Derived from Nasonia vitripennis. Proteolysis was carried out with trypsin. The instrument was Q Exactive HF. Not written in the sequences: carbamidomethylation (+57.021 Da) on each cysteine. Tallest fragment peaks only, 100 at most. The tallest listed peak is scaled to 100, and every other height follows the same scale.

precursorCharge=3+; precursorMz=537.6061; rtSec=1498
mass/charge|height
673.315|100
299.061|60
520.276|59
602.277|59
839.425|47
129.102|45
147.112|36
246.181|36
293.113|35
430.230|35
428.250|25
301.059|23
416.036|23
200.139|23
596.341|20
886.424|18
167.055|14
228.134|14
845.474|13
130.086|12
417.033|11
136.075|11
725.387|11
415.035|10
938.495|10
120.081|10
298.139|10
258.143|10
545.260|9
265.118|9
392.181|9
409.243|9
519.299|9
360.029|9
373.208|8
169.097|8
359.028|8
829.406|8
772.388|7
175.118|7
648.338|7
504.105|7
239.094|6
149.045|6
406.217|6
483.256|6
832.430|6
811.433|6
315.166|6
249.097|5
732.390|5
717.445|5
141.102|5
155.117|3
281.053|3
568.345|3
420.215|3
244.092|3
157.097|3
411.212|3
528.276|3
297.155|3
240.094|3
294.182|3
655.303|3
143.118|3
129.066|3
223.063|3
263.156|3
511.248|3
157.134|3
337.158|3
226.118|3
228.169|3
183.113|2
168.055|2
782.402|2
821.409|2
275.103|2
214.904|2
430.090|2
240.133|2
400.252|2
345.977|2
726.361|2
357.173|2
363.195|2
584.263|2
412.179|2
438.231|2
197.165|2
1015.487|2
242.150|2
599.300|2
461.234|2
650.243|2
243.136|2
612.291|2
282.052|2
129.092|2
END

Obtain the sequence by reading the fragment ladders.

The neutral mass calculated from the precursor m/z 537.6061 and charge 3+ is 1609.796 Da.

y fragments, read from the C-terminus, starting with one water and one proton (19.018):
y1 147.112: +128.094 = K
y3 373.208: +226.096 = a gap that could be E + P
y4 430.230: +57.022 = G
y5 545.260: +115.030 = D
y6 602.277: +57.017 = G
y7 673.315: +71.038 = A
y8 772.388: +99.073 = V
y9 829.406: +57.018 = G
y10 886.424: +57.018 = G
Intact peptide (MH+) less the final y ion: 724.38 = an unresolved gap

b series, read from the N-terminus, beginning at a proton (1.007):
b2 258.143: +257.136 = a gap that could be A + W, or E + K, or R + T
b3 315.166: +57.023 = G
b4 428.250: +113.084 = L/I
b6 596.341: +168.091 = a gap that could be A + P
b7 725.387: +129.046 = E
b8 782.402: +57.015 = G
b9 839.425: +57.023 = G
b10 938.495: +99.070 = V

What the steps support is {257.136}GL{168.091}EGGVAGDG{226.096}K; they leave the rest open. I and L are not distinguished.

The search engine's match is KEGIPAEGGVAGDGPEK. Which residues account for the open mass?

KE accounts for the 257.136 gap (calc. 257.138).
PA accounts for the 168.091 gap (calc. 168.090).
PE accounts for the 226.096 gap (calc. 226.095).
Peptide mass: 1609.795 Da (calculated).

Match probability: 0.99
Ions assigned: 673.315 [y7] | 602.277 [y6] | 839.425 [b9] | 129.102 [y1-18] | 147.112 [y1] | 430.230 [y4] | 428.250 [b4] | 596.341 [b6] | 886.424 [y10] | 228.134 [int. GVA] | 130.086 [y1-17] | 725.387 [b7] | 938.495 [b10] | 298.139 [b3-17] | 258.143 [b2] | 545.260 [y5] | 373.208 [y3] | 169.097 [int. PA] | 829.406 [y9] | 772.388 [y8] | 811.433 [a9] | 315.166 [b3] | 141.102 [int. PA-28] | 568.345 [a6] | 420.215 [b9^2] | 244.092 [int. EGG] | 157.097 [int. GV] | 411.212 [b9-18^2] | 297.155 [b3-18] | 655.303 [y7-18] | 129.066 [int. AG] | 263.156 [b5^2] | 511.248 [int. PAEGGV] | 337.158 [y7^2] | 782.402 [b8] | 821.409 [b9-18] | 240.133 [b2-18] | 400.252 [a4] | 363.195 [b7^2] | 584.263 [y6-18] | 412.179 [int. PAEGG] | 461.234 [b10-17^2]